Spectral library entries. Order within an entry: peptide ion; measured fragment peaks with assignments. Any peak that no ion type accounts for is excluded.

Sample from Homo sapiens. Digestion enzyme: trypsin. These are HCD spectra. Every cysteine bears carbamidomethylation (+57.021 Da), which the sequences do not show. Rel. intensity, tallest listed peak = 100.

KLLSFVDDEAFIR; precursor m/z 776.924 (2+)
(1198.574, 100) (y10)
(1311.657, 93) (y11)
(175.119, 47) (y1)
(1111.542, 45) (y9)
(964.475, 42) (y8)
(1424.743, 42) (y12)
(865.406, 35) (y7)
(750.378, 32) (y6)
(635.351, 27) (y5)
(120.081, 24) (immonium F)
(242.186, 18) (b2)
(337.259, 15) (b3-H2O)
(506.309, 15) (y4)
(355.270, 14) (b3)
(288.203, 11) (y2)
(224.176, 11) (b2-H2O)
(327.275, 9) (a3)
(271.177, 8) (y2-NH3)
(1180.568, 7) (y10-H2O)
(201.124, 7) (internal-LS)
(225.160, 7) (b2-NH3)
(214.192, 7) (a2)
(158.093, 7) (y1-NH3)
Confidence in the match: confident

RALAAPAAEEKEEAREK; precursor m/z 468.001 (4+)
(483.303, 100) (b5)
(412.266, 82) (b4)
(129.102, 60) (y1-H2O)
(455.308, 50) (a5)
(645.319, 42) (y11^2)
(761.378, 42) (y6)
(609.800, 37) (y10^2)
(693.845, 32) (y12^2)
(462.899, 30) (y12^3)
(384.271, 28) (a4)
(341.229, 23) (b3)
(169.097, 20) (internal-AP)
(632.337, 18) (y5)
(141.102, 16) (internal-AP-CO)
(240.134, 16) (internal-AAP)
(503.292, 15) (y4)
(509.761, 15) (y8^2)
(889.474, 14) (y7)
(1018.515, 14) (y8)
(173.092, 14) (internal-AE-CO)
(466.277, 13) (b5-NH3)
(369.176, 12) (internal-PAAE)
(565.277, 11) (y9-H2O^2)
(201.087, 10) (internal-AE)
(147.113, 9) (y1)
(498.217, 8) (internal-PAAEE)
(574.284, 8) (y9^2)
Confidence in the match: confident

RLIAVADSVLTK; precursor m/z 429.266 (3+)
(454.314, 100) (b4)
(553.382, 42) (b5)
(426.319, 29) (a4)
(733.410, 25) (y7)
(248.160, 25) (y2)
(129.102, 24) (y1-H2O)
(525.387, 24) (a5)
(147.113, 23) (y1)
(662.372, 23) (y6)
(361.244, 20) (y3)
(383.277, 18) (b3)
(547.345, 17) (y5)
(130.086, 13) (y1-NH3)
(284.124, 9) (internal-DSV-H2O)
(187.144, 8) (internal-LT-CO)
(187.071, 7) (internal-AD)
(215.139, 7) (internal-LT)
(302.134, 7) (internal-DSV)
(355.281, 6) (a3)
(460.314, 6) (y4)
(270.192, 6) (b2)
(624.418, 6) (b6)
(373.171, 5) (internal-VADS)
(112.087, 5) (immonium R-NH3)
(187.108, 5) (internal-SV)
(739.446, 5) (b7)
(230.150, 5) (y2-H2O)
Confidence in the match: confident